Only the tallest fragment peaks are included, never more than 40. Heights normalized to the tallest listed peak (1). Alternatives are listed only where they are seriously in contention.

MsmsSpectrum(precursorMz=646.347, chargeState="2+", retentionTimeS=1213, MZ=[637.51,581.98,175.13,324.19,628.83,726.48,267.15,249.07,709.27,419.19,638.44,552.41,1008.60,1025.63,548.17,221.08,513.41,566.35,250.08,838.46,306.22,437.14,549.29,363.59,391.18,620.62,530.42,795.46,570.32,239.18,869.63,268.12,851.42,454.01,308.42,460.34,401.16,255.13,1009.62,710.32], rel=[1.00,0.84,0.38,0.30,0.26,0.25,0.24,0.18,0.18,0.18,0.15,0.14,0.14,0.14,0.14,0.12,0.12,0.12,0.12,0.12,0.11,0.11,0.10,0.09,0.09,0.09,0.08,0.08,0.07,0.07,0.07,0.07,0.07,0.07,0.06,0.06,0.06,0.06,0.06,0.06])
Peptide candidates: {"EHGIEPVAQRR": 0.99}
Modified residues: none | Chemical formula: C54H90N20O17 | Order taken from the database: P6-V7, A8-R10
What each peak is: 175.13 = y1+ | 530.42 = y4+ | 726.48 = y6+ | 1025.63 = y9+ | 581.98 = y10++ | 267.15 = b2+ | 324.19 = b3+ | 437.14 = b4+ | 566.35 = b5+ | 838.46 = y7-NH3+ | 1008.60 = y9-NH3+ | 249.07 = b2-H2O+ | 306.22 = b3-H2O+ | 419.19 = b4-H2O+ | 239.18 = a2+ | 513.41 = y9++ or y4-NH3+ | 637.51 = precursor-H2O++ | 1009.62 = y9-NH3+ isotope

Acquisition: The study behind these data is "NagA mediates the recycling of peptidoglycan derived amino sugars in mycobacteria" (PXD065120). Biological source: Mycolicibacterium smegmatis. Sample details: material: whole cells; medium: Middlebrook 7H9; time: mid-exponential phase (OD600 0.8); genotype: wild type. Enzyme used for proteolysis: trypsin. Instrument: Orbitrap Fusion. Fragment m/z values are accurate only to about 0.5.